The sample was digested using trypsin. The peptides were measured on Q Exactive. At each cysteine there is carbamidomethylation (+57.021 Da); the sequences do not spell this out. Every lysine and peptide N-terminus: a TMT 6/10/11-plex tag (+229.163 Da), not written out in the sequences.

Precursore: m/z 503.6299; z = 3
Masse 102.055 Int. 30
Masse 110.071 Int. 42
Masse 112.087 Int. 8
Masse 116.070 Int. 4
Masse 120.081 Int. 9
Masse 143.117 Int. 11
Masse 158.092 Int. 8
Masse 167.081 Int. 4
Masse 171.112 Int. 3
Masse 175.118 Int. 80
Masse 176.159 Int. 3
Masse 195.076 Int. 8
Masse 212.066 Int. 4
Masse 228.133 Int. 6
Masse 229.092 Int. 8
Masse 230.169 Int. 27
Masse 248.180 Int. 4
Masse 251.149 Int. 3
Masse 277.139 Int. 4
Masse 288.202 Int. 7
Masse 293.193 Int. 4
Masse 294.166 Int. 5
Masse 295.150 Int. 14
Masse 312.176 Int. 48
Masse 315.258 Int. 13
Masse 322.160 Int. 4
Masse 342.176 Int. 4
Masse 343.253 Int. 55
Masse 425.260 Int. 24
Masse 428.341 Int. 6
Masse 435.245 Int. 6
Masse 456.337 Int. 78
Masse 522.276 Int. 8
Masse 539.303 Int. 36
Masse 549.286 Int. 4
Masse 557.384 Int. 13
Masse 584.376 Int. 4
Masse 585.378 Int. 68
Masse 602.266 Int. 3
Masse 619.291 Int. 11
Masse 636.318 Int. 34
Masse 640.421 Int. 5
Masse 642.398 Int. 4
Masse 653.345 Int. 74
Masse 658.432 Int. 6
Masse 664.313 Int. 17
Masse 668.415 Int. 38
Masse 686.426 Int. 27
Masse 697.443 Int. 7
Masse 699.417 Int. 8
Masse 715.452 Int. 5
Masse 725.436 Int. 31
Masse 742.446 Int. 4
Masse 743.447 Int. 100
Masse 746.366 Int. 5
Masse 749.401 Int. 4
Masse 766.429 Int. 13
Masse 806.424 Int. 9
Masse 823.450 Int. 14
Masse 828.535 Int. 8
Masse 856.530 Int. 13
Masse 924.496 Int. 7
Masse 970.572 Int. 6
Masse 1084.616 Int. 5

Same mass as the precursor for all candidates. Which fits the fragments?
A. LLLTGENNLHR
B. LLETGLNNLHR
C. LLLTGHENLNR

B, that is, LLETGLNNLHR. Ion matches (b and y): 10 for A, 16 for B and 3 for C.

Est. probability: 0.99
Annotated peaks: 175.118 (y1 +R), 312.176 (y2 +H), 425.260 (y3 +L), 539.303 (y4 +N), 653.345 (y5 +N), 766.429 (y6 +L), 823.450 (y7 +G), 924.496 (y8 +T), 343.253 (b1 +L), 456.337 (b2 +L), 585.378 (b3 +E), 686.426 (b4 +T), 743.447 (b5 +G), 856.530 (b6 +L), 970.572 (b7 +N), 1084.616 (b8 +N), 158.092 (y1-NH3), 294.166 (y2-H2O), 295.150 (y2-NH3), 522.276 (y4-NH3), 636.318 (y5-NH3), 749.401 (y6-NH3), 806.424 (y7-NH3), 668.415 (b4-H2O), 725.436 (b5-H2O), 315.258 (a1), 428.341 (a2), 557.384 (a3), 658.432 (a4), 715.452 (a5), 828.535 (a6), 143.117 (internal GL-CO), 171.112 (internal GL), 228.133 (internal LN), 229.092 (internal NN), 251.149 (internal LH), 342.176 (internal LNN), 102.055 (E immonium), 110.071 (H immonium), 112.087 (R-NH3 immonium), 230.169 (tag ion)